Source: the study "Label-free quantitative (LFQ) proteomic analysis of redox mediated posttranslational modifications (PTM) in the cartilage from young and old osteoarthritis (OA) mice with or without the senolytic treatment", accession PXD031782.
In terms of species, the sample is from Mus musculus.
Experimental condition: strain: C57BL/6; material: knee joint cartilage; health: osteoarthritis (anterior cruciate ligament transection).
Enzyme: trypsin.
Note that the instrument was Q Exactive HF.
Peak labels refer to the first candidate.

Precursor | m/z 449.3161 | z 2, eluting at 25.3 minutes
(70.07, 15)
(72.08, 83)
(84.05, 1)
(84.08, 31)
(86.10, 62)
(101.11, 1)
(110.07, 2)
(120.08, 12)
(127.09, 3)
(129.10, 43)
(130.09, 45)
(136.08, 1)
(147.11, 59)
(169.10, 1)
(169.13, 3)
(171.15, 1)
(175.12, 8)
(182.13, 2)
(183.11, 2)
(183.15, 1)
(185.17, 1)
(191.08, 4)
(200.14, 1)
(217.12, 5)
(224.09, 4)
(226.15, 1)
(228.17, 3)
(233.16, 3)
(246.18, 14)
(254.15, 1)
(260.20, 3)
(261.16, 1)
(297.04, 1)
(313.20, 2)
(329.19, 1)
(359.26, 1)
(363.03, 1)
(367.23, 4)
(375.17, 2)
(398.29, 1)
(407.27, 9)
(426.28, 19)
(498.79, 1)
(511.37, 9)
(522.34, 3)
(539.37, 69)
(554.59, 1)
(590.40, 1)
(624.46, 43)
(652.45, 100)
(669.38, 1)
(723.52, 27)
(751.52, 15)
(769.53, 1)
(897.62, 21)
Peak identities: 72.08 -> imm V, 84.08 -> imm K-NH3, 86.10 -> imm L/I, 101.11 -> imm K, 129.10 -> y1-H2O, 130.09 -> y1-NH3, 147.11 -> y1, 228.17 -> y2-H2O, 246.18 -> y2, 313.20 -> b2, 359.26 -> y3, 398.29 -> a3, 426.28 -> b3, 511.37 -> a4, 522.34 -> b4-NH3, 539.37 -> b4, 624.46 -> a5, 652.45 -> b5, 723.52 -> a6, 751.52 -> b6, 897.62 -> p
Assignment: (+57.02)-RVILLVK
Estimated probability: 45%
Could also be: none found